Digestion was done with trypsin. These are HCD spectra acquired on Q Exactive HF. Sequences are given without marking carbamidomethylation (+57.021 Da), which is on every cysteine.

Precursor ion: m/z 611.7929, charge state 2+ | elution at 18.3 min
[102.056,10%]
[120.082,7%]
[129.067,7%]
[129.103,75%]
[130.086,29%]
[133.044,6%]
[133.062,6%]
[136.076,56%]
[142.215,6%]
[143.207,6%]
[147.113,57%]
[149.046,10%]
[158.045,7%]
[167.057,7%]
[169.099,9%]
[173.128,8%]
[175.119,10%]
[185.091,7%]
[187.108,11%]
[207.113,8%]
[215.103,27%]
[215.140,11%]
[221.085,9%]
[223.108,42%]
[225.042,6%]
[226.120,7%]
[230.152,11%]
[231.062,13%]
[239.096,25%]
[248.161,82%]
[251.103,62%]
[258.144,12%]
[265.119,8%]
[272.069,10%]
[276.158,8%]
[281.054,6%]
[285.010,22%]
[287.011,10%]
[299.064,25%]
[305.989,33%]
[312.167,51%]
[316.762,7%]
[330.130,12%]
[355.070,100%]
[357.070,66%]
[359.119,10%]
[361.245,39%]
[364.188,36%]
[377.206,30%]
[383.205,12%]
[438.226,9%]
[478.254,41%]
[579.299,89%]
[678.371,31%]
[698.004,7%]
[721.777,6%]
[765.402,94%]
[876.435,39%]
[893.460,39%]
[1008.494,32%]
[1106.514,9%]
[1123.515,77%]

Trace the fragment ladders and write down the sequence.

Precursor m/z 611.7929, charge 2+, neutral mass 1221.571 Da.

Starting from water plus a proton (19.018), the y series reads from the C-terminus:
y1 147.113: +128.095 = K
y2 276.158: +129.045 = E
y3 377.206: +101.048 = T
y4 478.254: +101.048 = T
y5 579.299: +101.045 = T
y6 678.371: +99.072 = V
y7 765.402: +87.031 = S
y8 893.460: +128.058 = Q
y9 1008.494: +115.034 = D
y10 1123.515: +115.021 = possibly D
Intact peptide (MH+) less the final y ion: 99.06 = V

b series, reading in from the N-terminus, initial value a proton (1.007):
b2 215.103: +214.096 = a gap (could be D + V, in either order)
b3 330.130: +115.027 = D

So far the sequence reads V[115.021 Da]DQSVTTTEK, with masses in place of the unread parts.

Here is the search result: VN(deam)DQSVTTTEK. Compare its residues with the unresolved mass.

Gap 115.021 -> N(deam) (115.027)
Peptide mass: 1221.572 Da (calculated).

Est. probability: 99%
Marked peaks: 102.056 [immonium E], 129.103 [y1-H2O], 130.086 [y1-NH3], 147.113 [y1], 187.108 [a2], 215.103 [b2], 231.062 [internal-N(deam)D], 258.144 [y2-H2O], 276.158 [y2], 330.130 [b3], 359.119 [internal-N(deam)DQ], 377.206 [y3], 383.205 [y7++], 438.226 [y8-H2O++], 478.254 [y4], 579.299 [y5], 678.371 [y6], 765.402 [y7], 876.435 [y8-NH3], 893.460 [y8], 1008.494 [y9], 1123.515 [y10]